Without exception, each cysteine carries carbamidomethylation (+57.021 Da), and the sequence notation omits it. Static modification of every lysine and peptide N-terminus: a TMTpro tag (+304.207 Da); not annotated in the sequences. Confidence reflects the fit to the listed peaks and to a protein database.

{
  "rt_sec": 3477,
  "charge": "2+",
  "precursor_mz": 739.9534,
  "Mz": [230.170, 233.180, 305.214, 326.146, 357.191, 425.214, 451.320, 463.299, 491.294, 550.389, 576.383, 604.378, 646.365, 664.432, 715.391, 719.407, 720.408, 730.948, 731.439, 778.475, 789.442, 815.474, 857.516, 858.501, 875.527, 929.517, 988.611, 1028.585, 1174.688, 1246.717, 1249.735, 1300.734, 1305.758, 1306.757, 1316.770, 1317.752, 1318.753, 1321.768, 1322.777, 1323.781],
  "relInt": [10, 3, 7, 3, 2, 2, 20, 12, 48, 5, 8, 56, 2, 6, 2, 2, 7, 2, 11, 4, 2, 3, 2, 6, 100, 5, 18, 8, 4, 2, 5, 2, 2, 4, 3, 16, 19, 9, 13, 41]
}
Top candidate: WIPNNVK (confidence 99%)
PTMs: only the fixed ones
Calculated mass: 1477.8902 Da
Precursor error: +1.4 ppm
Backbone bonds with an ion: 6 of 6
Residues whose order the peaks leave open: none
Marked peaks:
- y1, 451.320
- y2, 550.389
- y3, 664.432
- y4, 778.475
- y5, 875.527
- y6, 988.611
- b1, 491.294
- b2, 604.378
- b4, 815.474
- b5, 929.517
- b6, 1028.585
- y5-NH3, 858.501
- a1, 463.299
- a2, 576.383
- p-H2O++, 730.948
- p-NH3++, 731.439
- internal-PNN, 326.146
- internal-PNNV, 425.214
- cleaved tag, 305.214

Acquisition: The sample originates from Mus musculus. Enzymatic digestion was performed using trypsin. Fragmented by HCD.